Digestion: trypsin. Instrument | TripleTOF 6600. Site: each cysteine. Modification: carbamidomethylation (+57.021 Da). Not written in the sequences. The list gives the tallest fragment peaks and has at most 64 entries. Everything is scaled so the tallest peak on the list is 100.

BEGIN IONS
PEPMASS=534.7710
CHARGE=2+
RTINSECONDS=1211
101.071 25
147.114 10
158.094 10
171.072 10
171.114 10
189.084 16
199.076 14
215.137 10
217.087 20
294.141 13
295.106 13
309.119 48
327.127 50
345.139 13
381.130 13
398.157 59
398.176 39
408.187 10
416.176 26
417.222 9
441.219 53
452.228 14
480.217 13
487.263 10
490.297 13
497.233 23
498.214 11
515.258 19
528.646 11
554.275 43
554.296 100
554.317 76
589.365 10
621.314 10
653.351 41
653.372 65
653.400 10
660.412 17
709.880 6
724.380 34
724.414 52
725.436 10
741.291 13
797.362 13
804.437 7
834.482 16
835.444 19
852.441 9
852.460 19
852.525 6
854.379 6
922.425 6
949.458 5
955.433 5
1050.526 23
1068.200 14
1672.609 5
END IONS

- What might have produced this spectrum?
  ESQAVLFM(ox)K 0.99

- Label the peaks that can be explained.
  - Q immonium, 101.071
- y1, 147.114
- a2, 189.084
- b3-H2O, 327.127
- b3, 345.139
- b4, 416.176
- y3, 441.219
- y4-CH4SO, 490.297
- b5-H2O, 497.233
- b5-NH3, 498.214
- y4, 554.296
- y5-CH4SO, 589.365
- y5, 653.372
- y6, 724.414
- y7-NH3, 835.444
- y7, 852.460
- b8, 922.425

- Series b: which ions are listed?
  b3, b4 and b8.

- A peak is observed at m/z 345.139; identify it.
  The peak at m/z 345.139 belongs to b3, i.e. the first 3 residues (ESQ), charge 1+.